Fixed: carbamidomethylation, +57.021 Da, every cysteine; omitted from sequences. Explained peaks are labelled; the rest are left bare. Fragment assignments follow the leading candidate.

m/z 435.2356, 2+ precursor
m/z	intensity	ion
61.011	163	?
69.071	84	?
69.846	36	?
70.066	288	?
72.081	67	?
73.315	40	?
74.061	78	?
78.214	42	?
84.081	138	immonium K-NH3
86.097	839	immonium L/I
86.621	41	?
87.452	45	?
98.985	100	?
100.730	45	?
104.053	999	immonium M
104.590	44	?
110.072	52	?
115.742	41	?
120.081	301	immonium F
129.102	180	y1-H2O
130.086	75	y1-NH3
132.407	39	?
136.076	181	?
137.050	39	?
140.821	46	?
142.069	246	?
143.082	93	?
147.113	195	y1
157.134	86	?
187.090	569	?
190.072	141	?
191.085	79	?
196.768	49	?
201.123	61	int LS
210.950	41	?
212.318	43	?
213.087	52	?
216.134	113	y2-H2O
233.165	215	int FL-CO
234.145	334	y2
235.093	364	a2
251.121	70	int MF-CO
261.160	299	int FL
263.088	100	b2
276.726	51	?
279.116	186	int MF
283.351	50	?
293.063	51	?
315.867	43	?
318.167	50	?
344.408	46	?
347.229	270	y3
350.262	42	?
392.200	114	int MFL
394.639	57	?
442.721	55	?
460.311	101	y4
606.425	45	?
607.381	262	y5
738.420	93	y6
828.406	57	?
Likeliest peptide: MMFLLSK
Assignment confidence: 0.99
Molecular formula: C40H68N8O9S2; Calculated mass: 868.4551 Da; Error: +1.8 ppm; Share of listed intensity explained: 61%; Backbone bonds with an ion: 6 of 6; From protein: Dynactin subunit 3 (dctn3, A0A8C4FG87); Protein positions: 159-165; Species: Dicentrarchus labrax

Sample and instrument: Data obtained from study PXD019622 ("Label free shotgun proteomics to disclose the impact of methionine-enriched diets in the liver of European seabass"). Species: Dicentrarchus labrax. Recorded for this sample: material: liver; time: 85 days of feeding. Proteins were proteolysed with trypsin. Note that the instrument was Q Exactive.